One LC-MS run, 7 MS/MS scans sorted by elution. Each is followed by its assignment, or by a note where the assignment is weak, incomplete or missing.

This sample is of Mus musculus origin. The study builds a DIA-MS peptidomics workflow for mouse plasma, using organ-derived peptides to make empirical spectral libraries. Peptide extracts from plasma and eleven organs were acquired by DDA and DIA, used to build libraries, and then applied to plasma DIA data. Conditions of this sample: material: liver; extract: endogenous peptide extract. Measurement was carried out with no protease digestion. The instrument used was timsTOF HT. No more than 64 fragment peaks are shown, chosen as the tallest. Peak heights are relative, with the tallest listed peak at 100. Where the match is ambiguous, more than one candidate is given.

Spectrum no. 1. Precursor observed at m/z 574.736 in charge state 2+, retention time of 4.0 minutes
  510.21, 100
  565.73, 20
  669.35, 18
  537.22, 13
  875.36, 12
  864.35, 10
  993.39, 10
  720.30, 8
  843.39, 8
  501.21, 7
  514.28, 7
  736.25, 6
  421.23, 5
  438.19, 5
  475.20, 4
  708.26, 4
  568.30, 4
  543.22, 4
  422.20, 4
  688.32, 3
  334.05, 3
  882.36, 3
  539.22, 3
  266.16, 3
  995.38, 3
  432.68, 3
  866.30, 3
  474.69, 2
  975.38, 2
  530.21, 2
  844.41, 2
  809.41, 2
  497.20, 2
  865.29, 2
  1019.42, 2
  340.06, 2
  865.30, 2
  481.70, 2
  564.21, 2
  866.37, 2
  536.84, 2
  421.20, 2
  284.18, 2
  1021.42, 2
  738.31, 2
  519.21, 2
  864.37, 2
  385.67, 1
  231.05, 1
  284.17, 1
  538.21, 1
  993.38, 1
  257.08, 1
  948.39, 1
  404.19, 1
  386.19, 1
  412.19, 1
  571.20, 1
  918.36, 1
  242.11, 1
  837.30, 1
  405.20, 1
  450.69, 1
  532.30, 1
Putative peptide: unknown

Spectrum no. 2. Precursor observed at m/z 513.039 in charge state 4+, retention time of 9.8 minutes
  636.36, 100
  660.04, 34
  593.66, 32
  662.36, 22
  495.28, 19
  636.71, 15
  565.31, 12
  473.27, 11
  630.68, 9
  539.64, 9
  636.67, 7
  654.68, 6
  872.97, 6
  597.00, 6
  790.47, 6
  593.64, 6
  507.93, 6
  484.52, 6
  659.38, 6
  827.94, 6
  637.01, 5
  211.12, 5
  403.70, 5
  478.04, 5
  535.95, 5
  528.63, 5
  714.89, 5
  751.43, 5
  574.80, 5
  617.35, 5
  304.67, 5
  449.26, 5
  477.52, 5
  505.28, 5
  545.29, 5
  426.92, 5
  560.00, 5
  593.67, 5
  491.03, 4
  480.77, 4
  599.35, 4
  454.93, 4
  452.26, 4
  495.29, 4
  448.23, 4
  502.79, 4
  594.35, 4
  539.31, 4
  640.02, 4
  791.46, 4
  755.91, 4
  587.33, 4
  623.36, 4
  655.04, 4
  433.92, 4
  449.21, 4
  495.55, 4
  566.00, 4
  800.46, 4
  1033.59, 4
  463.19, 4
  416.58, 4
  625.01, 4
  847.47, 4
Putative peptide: AAKYARAERELKPARVYG - fairly high, 95%
Share of listed intensity explained: 49%
Bonds covered: 9 of 17
Protein: ATP synthase F(1) complex subunit gamma, mitochondrial (Atp5f1c, Q91VR2)
Species: Mus musculus
Residues whose order the peaks leave open: R6-A7, E8-L11, A14-G18
Fragment ions:
477.52,y16^4
495.28,y17^4
505.28,b5
539.31,y14^3
565.31,y5
587.33,int. PARVY
593.66,y15^3
636.36,y16^3
659.38,y11^2
660.04,y17^3
662.36,y6
790.47,y7
847.47,b15-18^2

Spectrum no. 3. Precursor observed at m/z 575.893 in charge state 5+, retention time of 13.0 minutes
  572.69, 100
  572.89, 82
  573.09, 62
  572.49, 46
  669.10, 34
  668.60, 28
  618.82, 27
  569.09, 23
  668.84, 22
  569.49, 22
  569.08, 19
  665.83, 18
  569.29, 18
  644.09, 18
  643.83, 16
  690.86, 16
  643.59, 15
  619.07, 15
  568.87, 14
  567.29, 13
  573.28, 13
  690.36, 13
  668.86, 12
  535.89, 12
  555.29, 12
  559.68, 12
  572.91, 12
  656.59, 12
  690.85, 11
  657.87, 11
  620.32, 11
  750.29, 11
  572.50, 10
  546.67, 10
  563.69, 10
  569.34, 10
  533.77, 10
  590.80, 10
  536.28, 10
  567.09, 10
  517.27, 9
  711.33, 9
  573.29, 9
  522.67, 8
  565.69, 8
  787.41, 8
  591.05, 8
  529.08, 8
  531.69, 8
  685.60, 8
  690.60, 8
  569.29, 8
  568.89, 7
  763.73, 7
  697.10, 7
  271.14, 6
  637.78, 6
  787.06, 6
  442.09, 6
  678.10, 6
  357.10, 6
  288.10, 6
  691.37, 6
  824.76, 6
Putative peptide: not identified

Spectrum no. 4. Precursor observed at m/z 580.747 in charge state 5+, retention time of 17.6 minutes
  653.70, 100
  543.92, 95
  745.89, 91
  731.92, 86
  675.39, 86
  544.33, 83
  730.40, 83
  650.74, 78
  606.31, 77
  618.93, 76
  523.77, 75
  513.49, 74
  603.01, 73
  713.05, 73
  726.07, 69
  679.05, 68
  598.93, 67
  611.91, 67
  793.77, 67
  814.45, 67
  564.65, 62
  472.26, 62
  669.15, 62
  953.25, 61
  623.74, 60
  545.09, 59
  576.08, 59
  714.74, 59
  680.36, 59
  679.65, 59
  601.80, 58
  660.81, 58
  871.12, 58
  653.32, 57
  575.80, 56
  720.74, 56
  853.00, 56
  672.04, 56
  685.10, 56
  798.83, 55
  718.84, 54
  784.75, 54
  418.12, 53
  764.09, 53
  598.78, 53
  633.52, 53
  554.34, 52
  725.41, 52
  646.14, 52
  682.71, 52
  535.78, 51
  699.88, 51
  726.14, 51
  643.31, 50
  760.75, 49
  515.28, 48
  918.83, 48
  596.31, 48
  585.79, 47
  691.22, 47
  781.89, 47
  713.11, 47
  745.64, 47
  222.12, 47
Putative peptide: no peptide assigned

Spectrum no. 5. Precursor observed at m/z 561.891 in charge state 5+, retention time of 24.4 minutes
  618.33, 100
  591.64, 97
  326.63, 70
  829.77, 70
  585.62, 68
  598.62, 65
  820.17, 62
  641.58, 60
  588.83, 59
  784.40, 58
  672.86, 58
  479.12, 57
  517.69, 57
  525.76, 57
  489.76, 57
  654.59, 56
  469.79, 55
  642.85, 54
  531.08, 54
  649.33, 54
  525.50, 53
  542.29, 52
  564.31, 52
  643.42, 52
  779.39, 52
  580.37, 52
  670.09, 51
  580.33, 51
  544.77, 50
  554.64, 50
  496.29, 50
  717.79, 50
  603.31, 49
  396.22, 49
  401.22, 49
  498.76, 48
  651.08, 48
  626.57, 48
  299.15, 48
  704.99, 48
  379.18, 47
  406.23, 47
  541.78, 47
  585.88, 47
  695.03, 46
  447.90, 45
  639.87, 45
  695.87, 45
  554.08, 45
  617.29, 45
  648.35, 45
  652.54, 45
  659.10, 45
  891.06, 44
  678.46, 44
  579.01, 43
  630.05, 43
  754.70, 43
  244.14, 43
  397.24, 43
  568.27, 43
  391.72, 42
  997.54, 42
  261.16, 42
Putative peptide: not identified

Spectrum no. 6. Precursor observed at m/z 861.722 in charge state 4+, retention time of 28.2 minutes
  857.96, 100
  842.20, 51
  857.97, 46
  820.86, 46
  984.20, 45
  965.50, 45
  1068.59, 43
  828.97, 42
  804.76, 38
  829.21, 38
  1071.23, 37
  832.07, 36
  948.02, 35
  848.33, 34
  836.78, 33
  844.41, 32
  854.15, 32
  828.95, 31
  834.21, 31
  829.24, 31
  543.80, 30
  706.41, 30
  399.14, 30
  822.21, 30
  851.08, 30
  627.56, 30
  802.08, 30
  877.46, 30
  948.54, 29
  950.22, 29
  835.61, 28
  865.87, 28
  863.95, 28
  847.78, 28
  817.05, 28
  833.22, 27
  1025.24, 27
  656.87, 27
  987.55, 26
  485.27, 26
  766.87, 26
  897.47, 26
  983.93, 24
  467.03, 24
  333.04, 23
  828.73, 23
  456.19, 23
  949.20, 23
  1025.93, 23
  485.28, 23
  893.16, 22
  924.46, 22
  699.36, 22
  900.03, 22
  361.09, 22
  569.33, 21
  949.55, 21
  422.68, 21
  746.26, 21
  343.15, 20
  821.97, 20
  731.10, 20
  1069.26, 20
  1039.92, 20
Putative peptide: no peptide assigned

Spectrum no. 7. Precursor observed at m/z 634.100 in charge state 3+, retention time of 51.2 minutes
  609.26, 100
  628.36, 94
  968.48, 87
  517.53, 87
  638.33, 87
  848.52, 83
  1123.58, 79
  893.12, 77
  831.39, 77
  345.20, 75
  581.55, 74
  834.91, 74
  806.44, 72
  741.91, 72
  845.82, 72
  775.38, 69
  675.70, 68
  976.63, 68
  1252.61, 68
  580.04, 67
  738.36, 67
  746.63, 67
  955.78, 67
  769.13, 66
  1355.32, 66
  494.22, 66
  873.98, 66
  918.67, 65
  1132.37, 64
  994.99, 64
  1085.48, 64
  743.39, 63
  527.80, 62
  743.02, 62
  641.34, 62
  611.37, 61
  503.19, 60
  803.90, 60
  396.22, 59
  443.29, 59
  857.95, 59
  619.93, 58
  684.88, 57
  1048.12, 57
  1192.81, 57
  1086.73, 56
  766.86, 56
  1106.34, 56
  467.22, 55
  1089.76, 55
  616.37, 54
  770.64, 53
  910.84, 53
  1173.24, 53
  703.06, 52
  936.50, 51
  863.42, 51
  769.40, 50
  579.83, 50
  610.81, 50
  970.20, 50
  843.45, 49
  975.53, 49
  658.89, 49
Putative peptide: unassigned